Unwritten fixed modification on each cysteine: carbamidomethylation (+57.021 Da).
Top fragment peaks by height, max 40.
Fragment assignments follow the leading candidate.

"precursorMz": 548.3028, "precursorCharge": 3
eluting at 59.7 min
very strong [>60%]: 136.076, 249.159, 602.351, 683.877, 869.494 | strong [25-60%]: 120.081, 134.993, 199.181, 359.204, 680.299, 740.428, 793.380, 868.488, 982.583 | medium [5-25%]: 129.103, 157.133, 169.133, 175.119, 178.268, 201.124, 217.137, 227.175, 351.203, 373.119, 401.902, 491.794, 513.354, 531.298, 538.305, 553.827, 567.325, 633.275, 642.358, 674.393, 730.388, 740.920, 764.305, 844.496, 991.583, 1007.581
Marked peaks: 683.877 = y11^2; 136.076 = Y immonium; 249.159 = a2; 740.428 = y12^2; 120.081 = F immonium; 175.119 = y1; 991.583 = y8; 844.496 = y7; 674.393 = y5
Candidate sequences:
1. YLDFIFAVKNEKR, 99%
Modified residues: none; Chemical formula: C78H119N19O20; Precursor error: -0.8 ppm; Bond coverage: 6 of 12; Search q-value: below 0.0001; Neutral mass: 1641.887 Da

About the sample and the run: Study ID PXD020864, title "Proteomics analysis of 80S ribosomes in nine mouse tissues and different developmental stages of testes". The sample analysed here came from Mus musculus. Sample conditions: material: kidney; time: adult; extract: 80S ribosome (monosome) proteins. The digestion used trypsin. The instrument in this experiment was Orbitrap Fusion Lumos; ions were fragmented by HCD.